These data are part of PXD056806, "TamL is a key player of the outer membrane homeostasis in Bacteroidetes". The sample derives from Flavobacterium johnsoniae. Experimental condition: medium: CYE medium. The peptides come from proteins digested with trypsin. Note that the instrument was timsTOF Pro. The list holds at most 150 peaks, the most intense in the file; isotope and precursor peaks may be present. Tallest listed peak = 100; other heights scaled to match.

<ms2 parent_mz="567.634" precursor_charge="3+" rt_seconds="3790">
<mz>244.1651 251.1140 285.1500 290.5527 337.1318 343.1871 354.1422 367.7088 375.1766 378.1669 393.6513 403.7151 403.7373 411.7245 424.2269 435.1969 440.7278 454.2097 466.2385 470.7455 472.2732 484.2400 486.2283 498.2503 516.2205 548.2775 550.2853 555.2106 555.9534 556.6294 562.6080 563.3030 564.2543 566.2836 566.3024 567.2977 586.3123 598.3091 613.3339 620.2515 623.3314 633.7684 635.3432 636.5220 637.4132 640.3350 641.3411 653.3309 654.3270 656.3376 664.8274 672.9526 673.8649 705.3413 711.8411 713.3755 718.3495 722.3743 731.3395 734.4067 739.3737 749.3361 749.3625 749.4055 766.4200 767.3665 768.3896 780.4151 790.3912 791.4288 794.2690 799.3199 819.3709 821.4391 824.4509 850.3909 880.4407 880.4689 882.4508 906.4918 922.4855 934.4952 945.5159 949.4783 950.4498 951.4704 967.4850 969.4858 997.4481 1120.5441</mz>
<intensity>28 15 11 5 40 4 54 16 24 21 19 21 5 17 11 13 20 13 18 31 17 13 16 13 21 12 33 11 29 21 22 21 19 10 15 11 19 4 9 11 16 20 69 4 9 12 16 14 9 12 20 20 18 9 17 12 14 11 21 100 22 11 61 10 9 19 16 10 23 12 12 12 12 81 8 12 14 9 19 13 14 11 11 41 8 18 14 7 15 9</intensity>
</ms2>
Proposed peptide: ESHVLSNLSVYDLPK
Est. probability: 99%
Alternatives: none
Modified residues: none; Bond coverage: 8 of 14; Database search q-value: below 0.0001; Order not shown by the fragments: E1-H3, V4-S6, D12-L13, P14-K15
Fragment assignments: 244.1651 -> y2 | 354.1422 -> b3 | 367.7088 -> y6^2 | 375.1766 -> b7-18^2 | 378.1669 -> VYD internal | 435.1969 -> b4-18 | 440.7278 -> b8^2 | 472.2732 -> y4 | 484.2400 -> b9^2 | 548.2775 -> b5-18 | 635.3432 -> y5 | 653.3309 -> b6 | 734.4067 -> y6 | 739.3737 -> a7 | 749.3625 -> b7-18 | 767.3665 -> b7 | 821.4391 -> y7 | 880.4407 -> b8 | 949.4783 -> b9-18 | 950.4498 -> b9-17 | 967.4850 -> b9